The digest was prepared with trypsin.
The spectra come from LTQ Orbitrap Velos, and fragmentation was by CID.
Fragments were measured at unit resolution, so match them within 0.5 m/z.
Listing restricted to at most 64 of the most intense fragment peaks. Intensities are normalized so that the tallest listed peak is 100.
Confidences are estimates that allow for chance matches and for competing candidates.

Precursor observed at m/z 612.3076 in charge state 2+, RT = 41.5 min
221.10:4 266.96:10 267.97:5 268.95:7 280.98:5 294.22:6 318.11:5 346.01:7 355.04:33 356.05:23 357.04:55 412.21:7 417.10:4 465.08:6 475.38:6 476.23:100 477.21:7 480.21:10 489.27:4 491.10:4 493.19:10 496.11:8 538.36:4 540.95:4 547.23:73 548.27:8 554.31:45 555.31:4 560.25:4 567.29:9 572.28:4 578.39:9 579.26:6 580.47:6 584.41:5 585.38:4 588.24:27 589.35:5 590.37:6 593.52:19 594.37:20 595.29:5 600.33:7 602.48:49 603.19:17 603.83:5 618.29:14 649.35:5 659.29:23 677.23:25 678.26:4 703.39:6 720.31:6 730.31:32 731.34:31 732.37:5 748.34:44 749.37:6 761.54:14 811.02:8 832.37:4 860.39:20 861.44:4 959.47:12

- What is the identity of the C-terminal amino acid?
  Arginine, R.

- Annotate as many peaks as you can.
  y4: 476.23
y5 +A: 547.23
y6 +A: 618.29
y7 +L: 731.34
y8 +E: 860.39
y9 +V: 959.47
y9^2: 480.21
b4: 493.19
b6 +LA: 677.23
b7 +A: 748.34
b5-H2O: 588.24
b6-H2O: 659.29
b7-H2O: 730.31
a6: 649.35
p-H2O^2: 603.19
y4 isotope: 477.21
y5 isotope: 548.27
b5-H2O isotope: 589.35
b6 isotope: 678.26
y7 isotope: 732.37
b7 isotope: 749.37
y8 isotope: 861.44

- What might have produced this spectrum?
  YTVELAAPGM(ox)R (prob. 95%)

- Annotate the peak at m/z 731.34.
  The peak at m/z 731.34 comes from y7, that is, the last 7 residues (LAAPGMR), charge 1+.

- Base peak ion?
  m/z 476.23: y4, the last 4 residues (PGMR), charge 1+.

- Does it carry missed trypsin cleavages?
  It has none.

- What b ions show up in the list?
  b4, b6 and b7.